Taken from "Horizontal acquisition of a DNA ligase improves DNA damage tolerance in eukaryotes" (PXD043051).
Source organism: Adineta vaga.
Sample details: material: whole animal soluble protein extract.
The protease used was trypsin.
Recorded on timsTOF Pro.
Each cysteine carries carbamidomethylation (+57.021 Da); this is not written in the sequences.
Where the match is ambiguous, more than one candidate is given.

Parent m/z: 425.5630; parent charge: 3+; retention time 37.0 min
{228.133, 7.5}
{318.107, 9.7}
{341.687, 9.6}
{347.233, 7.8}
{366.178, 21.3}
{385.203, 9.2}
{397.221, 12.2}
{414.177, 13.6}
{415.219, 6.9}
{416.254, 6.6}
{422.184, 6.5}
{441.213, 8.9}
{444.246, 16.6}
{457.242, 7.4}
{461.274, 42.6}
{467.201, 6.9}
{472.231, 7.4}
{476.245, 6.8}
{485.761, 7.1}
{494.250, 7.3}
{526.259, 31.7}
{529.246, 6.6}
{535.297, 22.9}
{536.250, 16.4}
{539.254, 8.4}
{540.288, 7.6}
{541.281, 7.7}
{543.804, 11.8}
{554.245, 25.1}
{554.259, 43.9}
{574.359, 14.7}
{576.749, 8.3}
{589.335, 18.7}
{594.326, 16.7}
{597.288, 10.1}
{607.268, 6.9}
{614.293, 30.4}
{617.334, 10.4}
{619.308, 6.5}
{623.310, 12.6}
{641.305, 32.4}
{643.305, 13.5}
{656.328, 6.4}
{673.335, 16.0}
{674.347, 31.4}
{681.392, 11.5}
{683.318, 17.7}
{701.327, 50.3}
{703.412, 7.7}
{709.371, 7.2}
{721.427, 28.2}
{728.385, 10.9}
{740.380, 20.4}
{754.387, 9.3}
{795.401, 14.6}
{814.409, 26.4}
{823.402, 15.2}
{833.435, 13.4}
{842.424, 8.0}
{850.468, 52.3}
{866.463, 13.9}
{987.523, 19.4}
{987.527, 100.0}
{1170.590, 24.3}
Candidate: STVHEFINLSK
Assignment confidence: 0.65
Other possibilities: STVHEFLNLSK - 0.35
Identified fragments for the leading candidate: 987.53 [y8] | 850.47 [y7] | 701.33 [b6] | 554.26 [b5] | 461.27 [y4] | 721.43 [y6] | 814.41 [b7] | 535.30 [y9-NH3²⁺] | 366.18 [internal VHE] | 683.32 [b6-H2O] | 594.33 [y10²⁺] | 444.25 [y4-NH3] | 536.25 [b5-H2O] | 673.34 [a6] | 574.36 [y5] | 414.18 [internal HEF] | 833.44 [y7-NH3] | 543.80 [y9²⁺] | 347.23 [y3] | 703.41 [y6-H2O] | 228.13 [internal IN] | 485.76 [y8-NH3²⁺]